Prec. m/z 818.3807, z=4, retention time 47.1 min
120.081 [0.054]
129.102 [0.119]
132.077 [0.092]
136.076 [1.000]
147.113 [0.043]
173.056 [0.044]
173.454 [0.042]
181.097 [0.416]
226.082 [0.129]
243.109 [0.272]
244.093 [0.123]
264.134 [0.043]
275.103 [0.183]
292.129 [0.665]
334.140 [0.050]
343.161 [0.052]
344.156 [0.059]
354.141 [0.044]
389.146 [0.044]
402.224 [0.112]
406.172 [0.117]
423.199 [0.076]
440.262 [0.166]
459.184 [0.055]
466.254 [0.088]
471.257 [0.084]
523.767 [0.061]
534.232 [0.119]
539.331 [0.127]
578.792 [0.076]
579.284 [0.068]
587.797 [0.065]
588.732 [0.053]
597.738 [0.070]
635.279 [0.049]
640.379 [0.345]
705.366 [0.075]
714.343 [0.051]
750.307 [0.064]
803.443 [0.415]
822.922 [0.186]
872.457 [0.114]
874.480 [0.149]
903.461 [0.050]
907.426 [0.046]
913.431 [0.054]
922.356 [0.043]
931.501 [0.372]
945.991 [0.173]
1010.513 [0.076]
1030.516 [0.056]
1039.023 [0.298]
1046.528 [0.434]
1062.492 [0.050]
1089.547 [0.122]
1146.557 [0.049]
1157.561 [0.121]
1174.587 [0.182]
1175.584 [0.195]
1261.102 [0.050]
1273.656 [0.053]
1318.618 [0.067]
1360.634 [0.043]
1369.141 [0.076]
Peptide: YQNQTDGDGNTGEFVKDQVQDGAYTVH(cam)VK (75%)
Precursor neutral mass: 3269.494 Da
Fragment assignments: y1 at 147.113; y3 at 440.262; y4 at 539.331; y5 at 640.379; y6 at 803.443; y6 2+ at 402.224; y7 at 874.480; y8 at 931.501; y8 2+ at 466.254; y9 at 1046.528; y9 2+ at 523.767; y10 at 1174.587; y10 2+ at 587.797; y11 at 1273.656; y14 2+ at 822.922; y15 2+ at 872.457; y16 2+ at 945.991; y17 2+ at 1010.513; y18 2+ at 1039.023; y19 2+ at 1089.547; y23 2+ at 1261.102; y24 2+ at 1318.618; y25 2+ at 1369.141; b2 at 292.129; b3 at 406.172; b4 at 534.232; b5 at 635.279; b6 at 750.307; b8 at 922.356; y1-H2O at 129.102; y10-NH3 at 1157.561; y10-H2O 2+ at 578.792; y10-NH3 2+ at 579.284; y18-NH3 2+ at 1030.516; y25-NH3 2+ at 1360.634; b2-NH3 at 275.103; b3-NH3 at 389.146; a2 at 264.134; DG internal at 173.056; QN internal at 243.109; DQ internal at 244.093; GEF internal at 334.140; DQV internal at 343.161; NQT internal at 344.156; NQTD internal at 459.184; VKDQ internal at 471.257; F immonium at 120.081; Y immonium at 136.076; y10 isotope at 1175.584

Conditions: Organisms in this study: Sulfurospirillum multivorans and Sulfurospirillum cavolei NBRC 109482. Sample details: material: cells; extract: crude extract, short SDS gel cleanup. Proteins were digested with trypsin. The spectra come from Orbitrap Fusion, and fragmentation was by HCD.